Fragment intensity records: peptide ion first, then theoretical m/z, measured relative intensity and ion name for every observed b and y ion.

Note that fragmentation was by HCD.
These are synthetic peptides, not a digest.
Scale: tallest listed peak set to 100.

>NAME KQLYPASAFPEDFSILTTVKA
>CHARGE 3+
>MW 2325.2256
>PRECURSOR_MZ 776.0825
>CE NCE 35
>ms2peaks
159.113 = 3 (y3^2)
218.150 = 53 (y2)
257.161 = 5 (b2)
315.684 = 6 (b5^2)
317.218 = 10 (y3)
351.203 = 2 (b6^2)
370.245 = 9 (b3)
394.719 = 5 (b7^2)
418.266 = 16 (y4)
519.314 = 33 (y5)
533.308 = 52 (b4)
552.298 = 2 (b10^2)
630.361 = 5 (b5)
632.398 = 26 (y6)
660.856 = 66 (y12^2)
701.398 = 14 (b6)
734.390 = 12 (y13^2)
745.482 = 11 (y7)
788.430 = 23 (b7)
832.514 = 28 (y8)
859.467 = 100 (b8)
904.467 = 3 (b16^2)
979.582 = 17 (y9)
1006.536 = 58 (b9)
1094.609 = 20 (y10)
1223.652 = 14 (y11)
1320.705 = 32 (y12)

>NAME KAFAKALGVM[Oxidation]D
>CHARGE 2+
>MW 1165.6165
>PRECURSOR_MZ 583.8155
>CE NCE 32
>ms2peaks
134.045 = 14 (y1)
200.139 = 26 (b2)
281.080 = 100 (y2)
347.208 = 15 (b3)
380.149 = 7 (y3)
418.245 = 16 (b4)
437.170 = 11 (y4)
443.779 = 12 (b9^2)
517.297 = 22 (b10^2)
546.340 = 15 (b5)
550.254 = 14 (y5)
617.377 = 10 (b6)
621.291 = 12 (y6)
730.461 = 23 (b7)
749.386 = 15 (y7)
787.482 = 7 (b8)
820.423 = 19 (y8)
886.551 = 55 (b9)
967.492 = 44 (y9)
1038.529 = 38 (y10)

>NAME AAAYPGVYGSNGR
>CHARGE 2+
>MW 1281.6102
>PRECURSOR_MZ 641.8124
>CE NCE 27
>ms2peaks
143.081 = 5 (b2)
214.119 = 32 (b3)
377.182 = 8 (b4)
453.725 = 50 (y9^2)
474.235 = 1 (b5)
490.237 = 6 (y5)
535.257 = 15 (y10^2)
630.325 = 3 (b7)
653.300 = 13 (y6)
752.369 = 2 (y7)
809.390 = 8 (y8)
906.443 = 100 (y9)
1069.506 = 3 (y10)
1140.543 = 2 (y11)

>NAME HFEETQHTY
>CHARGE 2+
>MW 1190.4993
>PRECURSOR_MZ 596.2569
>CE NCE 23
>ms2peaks
283.129 = 20 (y2)
285.135 = 31 (b2)
414.177 = 5 (b3)
420.188 = 9 (y3)
455.196 = 42 (b7^2)
505.720 = 100 (b8^2)
527.727 = 4 (y8^2)
543.220 = 4 (b4)
644.267 = 2 (b5)
649.294 = 2 (y5)
772.326 = 16 (b6)
778.337 = 5 (y6)
907.379 = 33 (y7)
909.385 = 15 (b7)
1054.448 = 25 (y8)

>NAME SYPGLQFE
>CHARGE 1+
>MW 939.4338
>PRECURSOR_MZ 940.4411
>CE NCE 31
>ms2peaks
148.060 = 13 (y1)
251.103 = 5 (b2)
295.129 = 8 (y2)
405.177 = 31 (b4)
423.187 = 9 (y3)
518.261 = 5 (b5)
536.271 = 2 (y4)
593.293 = 1 (y5)
690.346 = 100 (y6)

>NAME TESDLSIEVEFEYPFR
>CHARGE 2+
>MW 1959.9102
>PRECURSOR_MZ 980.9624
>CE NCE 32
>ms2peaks
175.119 = 10 (y1)
231.098 = 37 (b2)
318.130 = 7 (b3)
322.187 = 3 (y2)
419.240 = 32 (y3)
433.157 = 26 (b4)
546.241 = 6 (b5)
582.303 = 36 (y4)
633.273 = 8 (b6)
711.346 = 10 (y5)
746.357 = 4 (b7)
858.414 = 27 (y6)
987.457 = 35 (y7)
1086.526 = 42 (y8)
1215.568 = 100 (y9)
1328.652 = 37 (y10)
1415.684 = 55 (y11)
1528.768 = 11 (y12)
1643.795 = 4 (y13)
1730.827 = 6 (y14)

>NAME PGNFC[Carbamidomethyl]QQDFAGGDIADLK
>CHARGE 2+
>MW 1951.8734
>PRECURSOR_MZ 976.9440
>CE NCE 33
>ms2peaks
147.113 = 45 (y1)
155.081 = 17 (b2)
260.197 = 100 (y2)
269.124 = 83 (b3)
375.224 = 40 (y3)
416.193 = 35 (b4)
446.261 = 44 (y4)
559.345 = 47 (y5)
576.224 = 23 (b5)
674.372 = 9 (y6)
704.282 = 24 (b6)
731.393 = 14 (y7)
769.351 = 1 (y14^2)
788.415 = 57 (y8)
832.341 = 26 (b7)
859.452 = 42 (y9)
947.368 = 48 (b8)
1006.520 = 41 (y10)
1094.436 = 15 (b9)
1121.547 = 33 (y11)
1165.473 = 12 (b10)
1222.495 = 4 (b11)
1249.606 = 16 (y12)
1377.664 = 8 (y13)
1394.543 = 31 (b13)
1507.627 = 2 (b14)
1537.695 = 12 (y14)
1684.764 = 3 (y15)
1693.691 = 7 (b16)

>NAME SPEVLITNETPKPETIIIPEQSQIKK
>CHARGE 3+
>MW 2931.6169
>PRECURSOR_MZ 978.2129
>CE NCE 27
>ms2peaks
147.113 = 3 (y1)
185.092 = 7 (b2)
275.208 = 4 (y2)
314.135 = 34 (b3)
413.203 = 38 (b4)
479.272 = 19 (y8^2)
526.287 = 37 (b5)
535.814 = 5 (y9^2)
592.356 = 3 (y10^2)
603.382 = 2 (y5)
639.371 = 22 (b6)
731.441 = 5 (y6)
740.419 = 6 (b7)
812.469 = 6 (y14^2)
860.484 = 2 (y7)
875.467 = 9 (b16^2)
876.517 = 2 (y15^2)
925.043 = 19 (y16^2)
932.009 = 10 (b17^2)
957.536 = 100 (y8)
975.567 = 10 (y17^2)
983.504 = 6 (b9)
988.551 = 2 (b18^2)
1040.088 = 5 (y18^2)
1070.620 = 23 (y9)
1084.552 = 9 (b10)
1097.110 = 19 (y19^2)
1147.634 = 50 (y20^2)
1183.704 = 17 (y10)
1204.176 = 44 (y21^2)
1260.718 = 34 (y22^2)
1296.789 = 2 (y11)
1310.252 = 10 (y23^2)
1374.773 = 7 (y24^2)
1623.932 = 9 (y14)
1749.927 = 3 (b16)